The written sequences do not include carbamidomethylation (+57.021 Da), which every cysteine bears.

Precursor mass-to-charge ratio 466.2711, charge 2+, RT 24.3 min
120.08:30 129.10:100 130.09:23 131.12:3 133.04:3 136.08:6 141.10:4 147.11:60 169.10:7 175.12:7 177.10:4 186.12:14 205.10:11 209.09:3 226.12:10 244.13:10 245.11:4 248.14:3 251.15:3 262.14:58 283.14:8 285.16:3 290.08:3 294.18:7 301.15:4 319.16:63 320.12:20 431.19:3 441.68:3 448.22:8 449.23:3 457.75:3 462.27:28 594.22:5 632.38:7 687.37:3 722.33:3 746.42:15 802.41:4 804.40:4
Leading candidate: GKNGIPAFK (confident)
Molecular formula: C43H70N12O11 | Mass error: -1.1 ppm | Matched intensity: 54% | Source protein: Ig-like domain-containing protein (A0A8C4IS96) | Protein's organism: Dicentrarchus labrax
Ions assigned: 120.08: imm F; 129.10: y_1-H2O; 130.09: y_1-NH3; 147.11: y_1; 169.10: b_2-NH3; 186.12: b_2; 283.14: b_3-NH3; 285.16: int. NGI; 294.18: y_2; 462.27: y_4; 632.38: y_6; 746.42: y_7

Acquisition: The material is from Dicentrarchus labrax. The sample: material: blood serum. Proteins were subjected to digestion with trypsin. Measured on Orbitrap Exploris 480.